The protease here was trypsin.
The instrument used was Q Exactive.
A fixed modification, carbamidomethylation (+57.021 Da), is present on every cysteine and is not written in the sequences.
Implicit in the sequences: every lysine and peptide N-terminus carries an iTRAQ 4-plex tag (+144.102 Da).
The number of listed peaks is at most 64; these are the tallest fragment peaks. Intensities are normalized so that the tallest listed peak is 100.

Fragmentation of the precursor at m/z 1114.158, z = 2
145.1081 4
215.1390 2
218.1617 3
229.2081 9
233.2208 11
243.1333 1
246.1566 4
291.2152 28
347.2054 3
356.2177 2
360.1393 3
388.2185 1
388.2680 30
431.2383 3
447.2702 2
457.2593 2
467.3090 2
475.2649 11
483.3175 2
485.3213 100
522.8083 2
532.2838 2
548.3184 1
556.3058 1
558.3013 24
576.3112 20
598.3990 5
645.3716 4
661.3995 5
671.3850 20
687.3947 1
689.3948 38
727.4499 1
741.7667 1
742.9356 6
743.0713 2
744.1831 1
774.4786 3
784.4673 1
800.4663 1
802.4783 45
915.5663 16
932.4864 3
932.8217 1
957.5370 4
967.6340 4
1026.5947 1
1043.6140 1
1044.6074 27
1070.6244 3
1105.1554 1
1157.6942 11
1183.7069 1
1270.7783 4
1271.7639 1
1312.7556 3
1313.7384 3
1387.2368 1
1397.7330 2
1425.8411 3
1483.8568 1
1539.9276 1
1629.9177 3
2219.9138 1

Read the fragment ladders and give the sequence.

With m/z 1114.158 and charge 2+, the precursor has a neutral mass of 2226.301 Da.

We read the y series from the C-terminus, starting from water plus a proton (19.018):
y1 291.2152: +272.1974 = K(+144.10)
y2 388.2680: +97.0528 = P
y3 485.3213: +97.0533 = P
y4 598.3990: +113.0777 = L/I
y5 727.4499: +129.0509 = E
y7 957.5370: +230.0871 = tentatively E + T, order unknown
y8 1070.6244: +113.0874 = L/I
y9 1183.7069: +113.0825 = L/I
y10 1312.7556: +129.0487 = E
y11 1425.8411: +113.0855 = L/I
Step from the last y ion to MH+: 801.47 = an unassigned stretch

Beginning at a proton (1.007), read the b ions from the N-terminus:
b1 246.1566: +245.1493 = T with the terminal +144.10
b2 347.2054: +101.0488 = T
b3 475.2649: +128.0595 = Q
b4 576.3112: +101.0463 = T
b5 689.3948: +113.0836 = L/I
b6 802.4783: +113.0835 = L/I
b7 915.5663: +113.0880 = L/I
b8 1044.6074: +129.0411 = E
b9 1157.6942: +113.0868 = L/I
b10 1270.7783: +113.0841 = L/I
b(n) 1629.9177: +359.1394 = an unassigned stretch

From these steps alone: TTQTLLLELL<gap 230.0871>ELPPK. Each L may be isoleucine.

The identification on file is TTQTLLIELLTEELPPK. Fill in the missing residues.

TE weighs 230.090, for the gap of 230.0871.
Whole peptide: calculated 2226.297 Da, measured 2226.301.

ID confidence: confident, 99%
Identified fragments: y1 291.2152, y2 388.2680, y3 485.3213, y4 598.3990, y5 727.4499, y7 957.5370, y8 1070.6244, y9 1183.7069, y10 1312.7556, y11 1425.8411, b1 246.1566, b2 347.2054, b3 475.2649, b4 576.3112, b5 689.3948, b6 802.4783, b7 915.5663, b8 1044.6074, b9 1157.6942, b10 1270.7783, b13 1629.9177, y3-H2O 467.3090, b3-H2O 457.2593, b4-H2O 558.3013, b5-H2O 671.3850, b6-H2O 784.4673, b8-H2O 1026.5947, b12-NH3 1483.8568, a1 218.1617, a3 447.2702, a4 548.3184, a5 661.3995, precursor-H2O²⁺ 1105.1554, internal-TL 215.1390, internal-IE 243.1333, internal-LIE 356.2177, internal-TEE 360.1393, tag ion 145.1081